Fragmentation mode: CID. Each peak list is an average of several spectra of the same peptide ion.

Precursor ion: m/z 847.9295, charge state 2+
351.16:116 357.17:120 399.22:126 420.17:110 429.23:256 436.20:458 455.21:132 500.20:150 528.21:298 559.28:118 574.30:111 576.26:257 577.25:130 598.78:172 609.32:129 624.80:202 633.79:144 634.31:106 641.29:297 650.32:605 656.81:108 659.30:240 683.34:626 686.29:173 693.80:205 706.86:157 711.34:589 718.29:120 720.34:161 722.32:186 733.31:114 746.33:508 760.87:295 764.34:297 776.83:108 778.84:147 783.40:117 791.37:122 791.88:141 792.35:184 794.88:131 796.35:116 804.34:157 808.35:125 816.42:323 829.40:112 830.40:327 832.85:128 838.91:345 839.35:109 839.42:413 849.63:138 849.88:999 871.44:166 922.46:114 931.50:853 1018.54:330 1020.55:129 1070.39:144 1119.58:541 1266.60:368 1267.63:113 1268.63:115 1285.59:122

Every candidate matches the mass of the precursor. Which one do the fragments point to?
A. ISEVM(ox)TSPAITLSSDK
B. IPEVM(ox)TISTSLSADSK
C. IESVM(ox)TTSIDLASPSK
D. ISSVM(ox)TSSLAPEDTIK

Option A. b and y ions matched to peaks: 11 for A, 1 for B, 7 for C and 3 for D.

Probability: 0.99
What each peak is: 436.20 y4, 650.32 y6 +TL, 931.50 y9 +PAI, 1018.54 y10 +S, 1119.58 y11 +T, 1266.60 y12 +M(ox), 683.34 y13^2 +V, 791.37 y15^2 +SE, 429.23 b4, 576.26 b5 +M(ox), 764.34 b7 +TS, 816.42 y8-H2O, 624.80 y12-H2O^2, 659.30 b6-H2O, 746.33 b7-H2O, 838.91 prec-H2O^2, 839.42 prec-NH3^2, 357.17 internal TSPA, 577.25 b5 isotope, 791.88 y15^2 isotope